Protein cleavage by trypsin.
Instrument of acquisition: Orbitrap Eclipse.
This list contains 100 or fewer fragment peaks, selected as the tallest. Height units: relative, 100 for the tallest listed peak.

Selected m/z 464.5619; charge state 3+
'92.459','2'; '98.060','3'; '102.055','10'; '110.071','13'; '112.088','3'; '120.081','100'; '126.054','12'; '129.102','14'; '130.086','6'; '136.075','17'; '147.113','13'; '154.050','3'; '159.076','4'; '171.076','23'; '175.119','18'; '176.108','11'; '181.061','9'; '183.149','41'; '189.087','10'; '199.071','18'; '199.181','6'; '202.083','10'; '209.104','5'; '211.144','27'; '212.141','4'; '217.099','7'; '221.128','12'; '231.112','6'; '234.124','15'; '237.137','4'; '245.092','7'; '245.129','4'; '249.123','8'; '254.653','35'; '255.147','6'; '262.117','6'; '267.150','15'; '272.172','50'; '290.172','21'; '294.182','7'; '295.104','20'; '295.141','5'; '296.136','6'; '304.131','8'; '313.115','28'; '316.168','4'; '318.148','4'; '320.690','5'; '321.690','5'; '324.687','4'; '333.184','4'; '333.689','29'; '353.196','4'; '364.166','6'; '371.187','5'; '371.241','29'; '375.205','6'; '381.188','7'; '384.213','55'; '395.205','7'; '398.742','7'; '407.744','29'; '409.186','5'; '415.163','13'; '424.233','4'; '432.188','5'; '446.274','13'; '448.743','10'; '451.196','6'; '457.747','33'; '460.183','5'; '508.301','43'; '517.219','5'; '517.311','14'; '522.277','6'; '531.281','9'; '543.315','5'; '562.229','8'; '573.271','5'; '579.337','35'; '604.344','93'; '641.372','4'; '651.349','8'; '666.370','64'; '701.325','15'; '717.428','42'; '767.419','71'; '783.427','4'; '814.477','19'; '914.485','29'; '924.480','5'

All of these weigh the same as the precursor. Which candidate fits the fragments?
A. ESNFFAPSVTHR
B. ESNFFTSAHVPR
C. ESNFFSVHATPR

Final answer: B, ESNFFTSAHVPR.

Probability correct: 99%
Fragment assignments:
mz,ion
120.08,imm F
767.42,y7
666.37,y6
384.21,y7 2+
272.17,y2
508.30,y4
254.65,y4 2+
579.34,y5
457.75,y8 2+
371.24,y3
333.69,y6 2+
914.49,y8
313.12,b3-H2O
290.17,y5 2+
175.12,y1
199.07,b2-H2O
234.12,int. NF-CO
110.07,imm H
221.13,int. FT-CO
102.06,a1
448.74,y8-H2O 2+
202.08,int. SN
189.09,a2
531.28,y9 2+
249.12,int. FT
395.21,int. SAHV
262.12,int. NF
255.15,y2-NH3
296.14,int. SAH
375.21,y7-H2O 2+
522.28,y9-H2O 2+
231.11,int. FT-H2O
460.18,b4-H2O
409.19,int. NFF
209.10,int. AH
324.69,y6-H2O 2+
237.14,int. HV
159.08,int. SA
112.09,imm R-NH3